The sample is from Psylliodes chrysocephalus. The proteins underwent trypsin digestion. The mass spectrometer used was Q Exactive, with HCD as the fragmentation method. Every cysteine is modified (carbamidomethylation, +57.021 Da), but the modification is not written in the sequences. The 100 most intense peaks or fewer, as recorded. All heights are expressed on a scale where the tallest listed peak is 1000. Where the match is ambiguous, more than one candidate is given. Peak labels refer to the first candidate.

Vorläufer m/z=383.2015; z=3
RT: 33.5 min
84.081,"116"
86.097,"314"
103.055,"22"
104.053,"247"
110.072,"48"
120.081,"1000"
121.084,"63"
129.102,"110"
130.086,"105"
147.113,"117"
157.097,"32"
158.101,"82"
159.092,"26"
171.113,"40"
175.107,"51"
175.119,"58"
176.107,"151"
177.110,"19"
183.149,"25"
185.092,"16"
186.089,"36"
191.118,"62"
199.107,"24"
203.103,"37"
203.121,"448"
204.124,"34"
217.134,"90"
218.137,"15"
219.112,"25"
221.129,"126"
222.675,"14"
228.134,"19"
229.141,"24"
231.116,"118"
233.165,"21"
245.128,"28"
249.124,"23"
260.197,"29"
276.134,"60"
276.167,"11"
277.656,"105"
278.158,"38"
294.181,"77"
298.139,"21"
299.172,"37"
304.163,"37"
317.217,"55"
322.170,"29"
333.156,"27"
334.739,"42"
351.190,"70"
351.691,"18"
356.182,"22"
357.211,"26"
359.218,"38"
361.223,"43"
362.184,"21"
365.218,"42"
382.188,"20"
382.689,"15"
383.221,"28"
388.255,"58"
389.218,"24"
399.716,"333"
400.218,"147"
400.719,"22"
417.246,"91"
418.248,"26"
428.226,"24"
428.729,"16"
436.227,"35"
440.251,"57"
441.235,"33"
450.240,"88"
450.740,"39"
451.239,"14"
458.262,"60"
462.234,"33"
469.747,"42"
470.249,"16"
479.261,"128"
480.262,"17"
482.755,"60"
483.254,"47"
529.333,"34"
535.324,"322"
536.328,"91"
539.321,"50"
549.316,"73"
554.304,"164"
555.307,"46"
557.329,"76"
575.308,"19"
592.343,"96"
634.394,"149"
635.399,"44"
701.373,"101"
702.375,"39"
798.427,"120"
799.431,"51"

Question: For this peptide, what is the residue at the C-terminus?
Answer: Arginine [R].

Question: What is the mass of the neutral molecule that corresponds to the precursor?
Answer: Taking the proton mass 1.00728 off the m/z and then multiplying by 3 gives 1146.583 Da.

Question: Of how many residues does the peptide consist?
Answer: The peptide has 9 residues.

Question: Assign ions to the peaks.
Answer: imm F (120.081); y6++ (399.716); imm L/I (86.097); y4 (554.304); y6++ iso1 (400.218); a2 (221.129); y6 (798.427); b2-H2O (231.116); y4++ (277.656); y5 (701.373); y3 (417.246); int(PF-CO) (217.134); y7++ (450.240); y5++ (351.190); imm F iso1 (121.084); y1 (175.119); int(TT-CO) (175.107); y6 iso1 (799.431); imm H (110.072); y4 iso1 (555.307); int(TP-CO) (171.113); y5 iso1 (702.375); y7++ iso1 (450.740); y4++ iso1 (278.158); y2 (304.163); int(TT) (203.103); y7-H2O++ (441.235); int(PF) (245.128); y3 iso1 (418.248); int(TP) (199.107); b2 (249.124); y6++ iso2 (400.719); int(PFH) (382.188); y5++ iso1 (351.691); int(TT-H2O) (185.092); int(PF-CO) iso1 (218.137); y7++ iso2 (451.239)

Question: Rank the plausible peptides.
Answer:
1. FTTPFHLER | 99%
Probably mixed in: KLDTVINAFK, charge 3, m/z 383.56; its peaks: y1 (147.113); y2 (294.181); b3 (357.211); y3 (365.218); b4 (458.262); y4 (479.261); b5 (557.329); y5 (592.343)